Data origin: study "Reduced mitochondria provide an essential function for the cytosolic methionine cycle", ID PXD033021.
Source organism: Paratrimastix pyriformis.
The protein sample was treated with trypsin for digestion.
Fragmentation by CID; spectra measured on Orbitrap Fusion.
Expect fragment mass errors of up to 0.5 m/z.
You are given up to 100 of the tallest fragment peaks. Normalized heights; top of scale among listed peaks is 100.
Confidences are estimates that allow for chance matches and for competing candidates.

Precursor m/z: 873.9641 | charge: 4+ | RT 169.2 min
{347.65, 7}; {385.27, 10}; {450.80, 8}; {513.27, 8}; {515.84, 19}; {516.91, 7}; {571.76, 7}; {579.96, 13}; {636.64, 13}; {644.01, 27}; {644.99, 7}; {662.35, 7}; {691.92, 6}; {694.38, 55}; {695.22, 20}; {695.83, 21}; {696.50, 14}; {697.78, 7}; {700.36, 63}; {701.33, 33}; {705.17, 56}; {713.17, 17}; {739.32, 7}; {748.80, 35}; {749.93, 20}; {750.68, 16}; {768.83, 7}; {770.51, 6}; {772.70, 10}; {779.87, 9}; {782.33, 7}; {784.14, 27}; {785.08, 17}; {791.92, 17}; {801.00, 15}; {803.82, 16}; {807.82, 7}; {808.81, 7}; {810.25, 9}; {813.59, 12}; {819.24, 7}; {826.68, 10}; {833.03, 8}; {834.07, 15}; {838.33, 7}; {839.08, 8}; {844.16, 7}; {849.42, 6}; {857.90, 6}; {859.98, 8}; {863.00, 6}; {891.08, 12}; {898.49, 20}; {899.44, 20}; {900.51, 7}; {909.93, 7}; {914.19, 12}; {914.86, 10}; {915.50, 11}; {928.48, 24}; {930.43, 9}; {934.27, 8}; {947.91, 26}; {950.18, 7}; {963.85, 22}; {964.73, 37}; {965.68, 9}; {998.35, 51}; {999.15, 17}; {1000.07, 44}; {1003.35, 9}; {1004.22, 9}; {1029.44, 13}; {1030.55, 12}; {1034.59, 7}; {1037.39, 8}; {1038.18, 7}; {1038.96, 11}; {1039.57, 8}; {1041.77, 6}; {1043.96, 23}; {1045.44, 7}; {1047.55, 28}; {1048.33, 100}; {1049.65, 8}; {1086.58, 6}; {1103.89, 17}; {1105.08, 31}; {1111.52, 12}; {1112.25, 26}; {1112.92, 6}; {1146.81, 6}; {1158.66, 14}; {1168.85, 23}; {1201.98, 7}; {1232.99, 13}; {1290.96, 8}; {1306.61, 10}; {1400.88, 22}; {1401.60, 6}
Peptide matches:
1) [+229.1629]-GPESLGQMEQIVTDLVASHPYESTPLVLPR [99%]
Modified residues: a TMT 6/10/11-plex tag on the N-terminus
Precursor mass error: +2.9 ppm
Share of listed intensity explained: 31%
Bond coverage: 16 of 29
Protein match: Narbonolide/10-deoxymethynolide synthase PikA1 (PAPYR_8948, A0ABQ8U9J5)
Precursor neutral mass: 3491.827 Da
Stretches of unproven order: G1-E3, S4-G6, Q10-I11, D14-L15, P20-E22, S23-T24, P25-V27, L28-R30
Fragment assignments: y3 +LPR = 385.27, y6 +PLV = 694.38, y11++ = 636.64, y12++ +H = 705.17, y13++ +S = 748.80, y14++ +A = 784.14, y17++ +DLV = 947.91, y18++ +T = 998.35, y19++ +V = 1047.55, b3 +[+229.1629]-GPE = 513.27, b6 +SLG = 770.51, b7 +Q = 898.49, b8 +M = 1029.44, b9 +E = 1158.66, b11++ +QI = 700.36, b15++ = 914.86, b19++ = 1111.52, b22++ +PYE = 1306.61, y22++ or b21-H2O++ = 1232.99, y6 iso1 = 695.22